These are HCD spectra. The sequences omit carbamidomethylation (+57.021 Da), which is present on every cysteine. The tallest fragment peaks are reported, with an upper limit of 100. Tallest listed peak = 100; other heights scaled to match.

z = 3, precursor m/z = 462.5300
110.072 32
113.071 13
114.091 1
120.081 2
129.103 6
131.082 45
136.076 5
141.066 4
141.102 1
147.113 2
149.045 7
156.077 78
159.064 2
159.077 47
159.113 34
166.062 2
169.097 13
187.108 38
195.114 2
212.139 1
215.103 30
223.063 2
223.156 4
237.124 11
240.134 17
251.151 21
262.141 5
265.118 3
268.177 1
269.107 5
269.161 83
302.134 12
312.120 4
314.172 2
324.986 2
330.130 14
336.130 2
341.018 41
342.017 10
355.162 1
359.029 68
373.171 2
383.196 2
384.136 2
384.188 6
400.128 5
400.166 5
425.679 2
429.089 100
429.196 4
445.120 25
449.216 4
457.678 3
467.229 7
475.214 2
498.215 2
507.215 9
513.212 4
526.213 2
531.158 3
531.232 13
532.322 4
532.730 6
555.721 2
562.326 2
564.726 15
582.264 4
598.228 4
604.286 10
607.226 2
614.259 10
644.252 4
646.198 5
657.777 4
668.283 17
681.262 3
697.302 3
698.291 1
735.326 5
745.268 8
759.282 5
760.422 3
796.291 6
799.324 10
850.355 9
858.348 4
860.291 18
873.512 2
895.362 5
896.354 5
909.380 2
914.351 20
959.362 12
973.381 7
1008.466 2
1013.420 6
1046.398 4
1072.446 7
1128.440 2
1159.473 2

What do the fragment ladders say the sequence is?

For precursor m/z 462.5300 and charge 3+: neutral mass 1384.568 Da.

From the C-terminus, the y series, with water plus one proton (19.018) as its origin:
y1 156.077: +137.059 = H
y2 269.161: +113.084 = L/I
y3 384.188: +115.027 = D
y5 668.283: +284.095 = maybe H + M(+15.99); order not shown
y6 799.324: +131.041 = M
y7 914.351: +115.027 = D
y8 1013.420: +99.069 = V
y9 1128.440: +115.020 = D
Between the last y ion and the whole peptide (MH+): 257.14 = maybe A + W, or E + K, or R + T; order not shown

b series | from N-terminus | start H+ (1.007):
b2 159.077: +158.070 = maybe A + S, or G + T; order not shown
b4 373.171: +214.094 = maybe D + V; order not shown

Given the precursor mass, the b ion at 159.077 and the y ion at 1128.440 break bonds that are 99.07 apart: V

These singly charged ions give only part of the sequence: [158.070 Da]VDVDM[284.095 Da]DLH. Leu and Ile weigh the same, so both are written L.

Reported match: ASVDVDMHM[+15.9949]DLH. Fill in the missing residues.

Gap 158.070 -> AS (158.069)
Gap 284.095 -> HM[+15.9949] (284.094)
Calculated mass 1384.575 Da; observed 1384.568 Da.

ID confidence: 0.90
Fragment assignments: 110.072 = immonium H, 131.082 = a2, 141.066 = b2-H2O, 156.077 = y1, 159.077 = b2, 240.134 = b3-H2O, 251.151 = y2-H2O, 269.161 = y2, 302.134 = internal SVD, 314.172 = internal VDV, 330.130 = internal DVD, 355.162 = b4-H2O, 373.171 = b4, 384.136 = internal DMH, 384.188 = y3, 400.128 = internal HM[+15.9949]D, 400.166 = y6++, 425.679 = y7-CH4SO++, 429.196 = internal VDVD, 457.678 = y7++, 467.229 = y4-CH4SO, 475.214 = y8-CH4SO++, 507.215 = y8++, 513.212 = y4-H2O, 532.730 = y9-CH4SO++, 555.721 = y9-H2O++, 564.726 = y9++, 582.264 = y10-CH4SO++, 604.286 = y5-CH4SO, 614.259 = y10++, 657.777 = y11++, 668.283 = y5, 735.326 = y6-CH4SO, 799.324 = y6, 850.355 = y7-CH4SO, 914.351 = y7, 1013.420 = y8, 1128.440 = y9